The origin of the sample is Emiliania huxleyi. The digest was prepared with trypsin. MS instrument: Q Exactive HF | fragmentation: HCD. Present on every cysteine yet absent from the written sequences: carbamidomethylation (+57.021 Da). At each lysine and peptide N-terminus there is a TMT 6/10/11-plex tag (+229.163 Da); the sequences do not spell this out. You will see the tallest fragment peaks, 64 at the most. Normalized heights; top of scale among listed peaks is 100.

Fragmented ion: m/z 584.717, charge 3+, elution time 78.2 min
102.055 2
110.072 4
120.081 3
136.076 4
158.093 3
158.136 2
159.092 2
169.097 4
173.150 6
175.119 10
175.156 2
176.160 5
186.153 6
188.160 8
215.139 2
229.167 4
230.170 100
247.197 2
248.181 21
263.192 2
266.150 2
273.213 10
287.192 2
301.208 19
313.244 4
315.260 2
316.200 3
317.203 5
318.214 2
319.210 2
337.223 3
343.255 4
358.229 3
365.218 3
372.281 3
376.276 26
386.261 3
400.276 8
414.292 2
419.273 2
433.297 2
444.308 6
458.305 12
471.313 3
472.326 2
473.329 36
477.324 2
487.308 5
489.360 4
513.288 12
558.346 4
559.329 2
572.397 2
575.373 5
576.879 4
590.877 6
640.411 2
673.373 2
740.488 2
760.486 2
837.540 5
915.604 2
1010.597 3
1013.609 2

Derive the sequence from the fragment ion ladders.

Precursor at m/z 584.717 and 3+, hence neutral mass 1751.129 Da.

y series, reading in from the C-terminus, initial value water plus a proton (19.018):
y1 376.276: +357.258 = K(+229.16)
y2 473.329: +97.053 = P
y3 572.397: +99.068 = V
y5 740.488: +168.091 = a gap that could be A + P
y6 837.540: +97.052 = P
From: last y ion; to: whole peptide (MH+); difference: 914.60 = residues left unassigned

b series, N-terminal residue first, counted from a proton (1.007):
b1 301.208: +300.201 = A with the terminal +229.16
b2 400.276: +99.068 = V
b3 487.308: +87.032 = S
b4 558.346: +71.038 = A
b5 915.604: +357.258 = K(+229.16)

Result: AVSAKP[168.091]VPK, incomplete where a mass is shown.

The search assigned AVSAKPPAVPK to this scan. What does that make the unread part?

PA accounts for the 168.091 gap (calc. 168.090).
Its calculated mass is 1751.128 Da, and the precursor gives 1751.129.

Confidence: 0.99
Marked peaks: 230.170 cleaved tag; 266.150 int PPA; 273.213 a1; 301.208 b1; 365.218 int PPAV; 372.281 a2; 376.276 y1; 400.276 b2; 419.273 y6^2; 458.305 b5^2; 473.329 y2; 487.308 b3; 558.346 b4; 572.397 y3; 590.877 b8^2; 640.411 b9^2; 740.488 y5; 837.540 y6; 915.604 b5